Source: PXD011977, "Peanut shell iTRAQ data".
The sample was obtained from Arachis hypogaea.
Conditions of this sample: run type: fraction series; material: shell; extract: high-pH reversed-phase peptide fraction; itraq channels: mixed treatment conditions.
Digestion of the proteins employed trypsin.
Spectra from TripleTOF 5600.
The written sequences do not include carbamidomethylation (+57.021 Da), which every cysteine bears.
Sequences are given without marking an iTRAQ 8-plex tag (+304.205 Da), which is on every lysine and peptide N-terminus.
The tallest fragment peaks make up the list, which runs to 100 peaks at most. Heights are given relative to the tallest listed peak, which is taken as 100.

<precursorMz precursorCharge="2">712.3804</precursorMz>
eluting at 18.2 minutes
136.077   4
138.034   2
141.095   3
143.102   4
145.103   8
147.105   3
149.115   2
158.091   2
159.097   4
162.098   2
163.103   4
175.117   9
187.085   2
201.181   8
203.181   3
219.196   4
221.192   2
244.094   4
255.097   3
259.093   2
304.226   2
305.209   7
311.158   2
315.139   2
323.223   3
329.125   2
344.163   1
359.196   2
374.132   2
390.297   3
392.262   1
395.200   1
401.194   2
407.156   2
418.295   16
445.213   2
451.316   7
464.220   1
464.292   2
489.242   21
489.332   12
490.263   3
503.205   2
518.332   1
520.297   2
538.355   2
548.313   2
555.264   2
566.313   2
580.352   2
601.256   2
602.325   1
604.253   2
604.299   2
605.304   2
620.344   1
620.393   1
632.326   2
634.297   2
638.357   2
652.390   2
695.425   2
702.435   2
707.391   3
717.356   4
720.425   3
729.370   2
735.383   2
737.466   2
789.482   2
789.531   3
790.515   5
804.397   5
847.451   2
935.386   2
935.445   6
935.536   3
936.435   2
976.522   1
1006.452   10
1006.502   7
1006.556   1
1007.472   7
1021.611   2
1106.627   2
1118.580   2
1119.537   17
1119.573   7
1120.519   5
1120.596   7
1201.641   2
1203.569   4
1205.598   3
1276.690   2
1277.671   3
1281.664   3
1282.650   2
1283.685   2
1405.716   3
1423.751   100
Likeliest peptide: IAMSIDAQDR
P(correct): 99%
Competing matches: none close
Formula: C52[13C]7H102N17[15N]O20S
Calculated monoisotopic mass: 1422.7444 Da
Mass error: +1.3 ppm
Intensity explained: 41%
Bonds covered: 7 of 9
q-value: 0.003
Protein match: T-complex protein 1 subunit gamma (Ahy_A05g023824, A0A445D4M0)
Protein positions: 138-147
Residues the ladder does not order: I5-D6, Q8-D9
Fragment assignments: precursor 1423.75, y4 489.24, b1 418.30, b2 489.33, y9 1006.45, y1 175.12, y7 804.40, y6 717.36, a1 390.30, y1-NH3 158.09, b7 1006.56